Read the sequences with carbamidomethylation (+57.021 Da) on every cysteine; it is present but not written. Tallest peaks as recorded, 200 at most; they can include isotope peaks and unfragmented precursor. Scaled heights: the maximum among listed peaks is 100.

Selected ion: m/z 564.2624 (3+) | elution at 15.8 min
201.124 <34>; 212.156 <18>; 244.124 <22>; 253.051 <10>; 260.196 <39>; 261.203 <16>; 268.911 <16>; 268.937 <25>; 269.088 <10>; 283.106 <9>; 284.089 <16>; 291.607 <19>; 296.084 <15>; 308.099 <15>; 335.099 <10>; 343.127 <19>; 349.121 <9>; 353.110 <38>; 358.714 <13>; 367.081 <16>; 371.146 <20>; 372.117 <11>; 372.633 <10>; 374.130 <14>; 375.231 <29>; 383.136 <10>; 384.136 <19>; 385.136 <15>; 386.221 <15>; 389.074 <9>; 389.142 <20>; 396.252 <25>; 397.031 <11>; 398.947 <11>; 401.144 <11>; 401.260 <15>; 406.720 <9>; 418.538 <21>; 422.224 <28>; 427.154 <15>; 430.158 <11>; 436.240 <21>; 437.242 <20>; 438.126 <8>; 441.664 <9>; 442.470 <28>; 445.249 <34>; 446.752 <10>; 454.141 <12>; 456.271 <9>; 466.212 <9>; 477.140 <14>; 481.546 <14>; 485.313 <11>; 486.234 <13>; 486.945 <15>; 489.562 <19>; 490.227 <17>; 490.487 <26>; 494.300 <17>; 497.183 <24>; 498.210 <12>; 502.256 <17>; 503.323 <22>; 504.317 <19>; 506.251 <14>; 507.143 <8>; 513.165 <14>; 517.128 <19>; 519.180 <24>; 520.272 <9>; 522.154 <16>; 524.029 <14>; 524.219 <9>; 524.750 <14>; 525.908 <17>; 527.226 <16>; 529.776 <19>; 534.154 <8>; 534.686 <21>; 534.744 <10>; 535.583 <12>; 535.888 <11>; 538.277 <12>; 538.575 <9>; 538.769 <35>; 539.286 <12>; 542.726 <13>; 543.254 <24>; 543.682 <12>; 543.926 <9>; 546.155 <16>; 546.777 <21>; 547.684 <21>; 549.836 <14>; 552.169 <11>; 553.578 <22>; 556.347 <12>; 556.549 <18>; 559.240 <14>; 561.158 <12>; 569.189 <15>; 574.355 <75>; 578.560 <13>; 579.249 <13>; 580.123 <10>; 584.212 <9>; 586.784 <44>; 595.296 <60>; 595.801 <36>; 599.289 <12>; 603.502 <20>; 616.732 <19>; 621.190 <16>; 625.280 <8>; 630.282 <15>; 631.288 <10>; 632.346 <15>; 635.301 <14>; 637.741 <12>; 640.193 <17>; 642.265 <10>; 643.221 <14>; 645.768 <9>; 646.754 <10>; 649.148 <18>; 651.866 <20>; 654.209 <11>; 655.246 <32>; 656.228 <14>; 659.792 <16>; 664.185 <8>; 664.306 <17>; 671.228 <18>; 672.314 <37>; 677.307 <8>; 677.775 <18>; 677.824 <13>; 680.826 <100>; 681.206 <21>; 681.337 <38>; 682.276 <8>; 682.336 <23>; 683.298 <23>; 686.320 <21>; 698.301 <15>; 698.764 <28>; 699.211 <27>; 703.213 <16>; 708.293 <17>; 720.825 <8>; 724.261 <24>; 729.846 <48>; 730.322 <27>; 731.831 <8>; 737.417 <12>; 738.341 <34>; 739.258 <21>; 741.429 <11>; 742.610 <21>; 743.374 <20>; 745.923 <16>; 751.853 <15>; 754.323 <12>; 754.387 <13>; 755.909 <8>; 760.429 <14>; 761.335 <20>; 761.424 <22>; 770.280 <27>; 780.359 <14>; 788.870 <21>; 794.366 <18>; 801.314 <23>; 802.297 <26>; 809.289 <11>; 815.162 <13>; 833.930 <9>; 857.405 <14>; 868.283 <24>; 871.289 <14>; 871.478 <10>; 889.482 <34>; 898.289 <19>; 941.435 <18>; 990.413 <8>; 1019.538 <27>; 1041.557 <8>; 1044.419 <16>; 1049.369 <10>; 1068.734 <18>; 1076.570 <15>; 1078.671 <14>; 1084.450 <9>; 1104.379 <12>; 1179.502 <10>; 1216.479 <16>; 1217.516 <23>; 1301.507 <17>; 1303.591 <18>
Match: NTDGNNGEEWAKDLK (prob. 99%)
Modified residues: none
Molecular formula: C70H107N21O28
Calculated mass: 1689.7594 Da
Intensity explained: 22%
Backbone bonds with an ion: 11 of 14
Peptide ends: one end was not made by the enzyme
Matched peaks: 260.196 [y2 +LK] | 375.231 [y3 +D] | 503.323 [y4 +K] | 574.355 [y5 +A] | 760.429 [y6 +W] | 889.482 [y7 +E] | 445.249 [y7++] | 538.277 [y9++ +GE] | 595.296 [y10++ +N] | 680.826 [y12++ +GN] | 738.341 [y13++ +D] | 788.870 [y14++ +T] | 802.297 [b8] | 485.313 [y4-H2O] | 556.347 [y5-H2O] | 871.478 [y7-H2O] | 436.240 [y7-H2O++] | 586.784 [y10-NH3++] | 672.314 [y12-NH3++] | 780.359 [y14-NH3++] | 655.246 [b7-H2O] | 656.228 [b7-NH3] | 386.221 [internal WAK] | 401.144 [internal DGNN] | 430.158 [internal NGEE] | 261.203 [y2 iso1] | 595.801 [y10++ iso1]

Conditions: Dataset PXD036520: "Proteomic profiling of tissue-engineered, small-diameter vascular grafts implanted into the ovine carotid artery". Origin (species): Ovis aries. Digestion: trypsin. Spectra were acquired on timsTOF Pro.